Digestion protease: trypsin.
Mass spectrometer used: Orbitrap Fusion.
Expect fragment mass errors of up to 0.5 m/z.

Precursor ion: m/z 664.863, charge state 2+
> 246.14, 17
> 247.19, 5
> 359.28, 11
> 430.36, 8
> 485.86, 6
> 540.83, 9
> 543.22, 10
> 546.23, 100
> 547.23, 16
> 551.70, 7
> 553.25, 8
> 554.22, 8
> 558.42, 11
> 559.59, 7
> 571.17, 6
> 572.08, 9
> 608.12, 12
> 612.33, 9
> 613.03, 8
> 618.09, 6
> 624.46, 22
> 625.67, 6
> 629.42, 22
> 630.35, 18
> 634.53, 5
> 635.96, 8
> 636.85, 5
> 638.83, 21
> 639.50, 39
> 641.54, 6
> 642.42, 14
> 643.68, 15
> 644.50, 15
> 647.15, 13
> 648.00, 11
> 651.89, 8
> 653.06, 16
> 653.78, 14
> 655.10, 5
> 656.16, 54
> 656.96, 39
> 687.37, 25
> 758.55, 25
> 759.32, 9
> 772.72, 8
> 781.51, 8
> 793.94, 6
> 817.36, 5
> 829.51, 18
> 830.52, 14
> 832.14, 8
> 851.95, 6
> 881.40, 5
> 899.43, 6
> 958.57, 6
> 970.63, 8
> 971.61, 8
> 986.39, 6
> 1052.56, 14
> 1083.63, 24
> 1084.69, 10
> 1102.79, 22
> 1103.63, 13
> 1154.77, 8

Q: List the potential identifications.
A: ILGSEAAEQALAR
ID confidence: 0.99

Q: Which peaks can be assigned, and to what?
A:
246.14 → y2 +AR
359.28 → y3 +L
430.36 → y4 +A
558.42 → y5 +Q
687.37 → y6 +E
758.55 → y7 +A
829.51 → y8 +A
958.57 → y9 +E
1102.79 → y11 +GS
571.17 → b6
642.42 → b7 +A
899.43 → b9 +EQ
970.63 → b10 +A
1083.63 → b11 +L
1154.77 → b12 +A
553.25 → b6-H2O
624.46 → b7-H2O
881.40 → b9-H2O
656.16 → parent-H2O++
1084.69 → b11 13C
1103.63 → y11 13C

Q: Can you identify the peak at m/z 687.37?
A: The peak at m/z 687.37 is the ion y6, which here means the last 6 residues (EQALAR), charge 1+.

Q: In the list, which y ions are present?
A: y2, y3, y4, y5, y6, y7, y8, y9 and y11.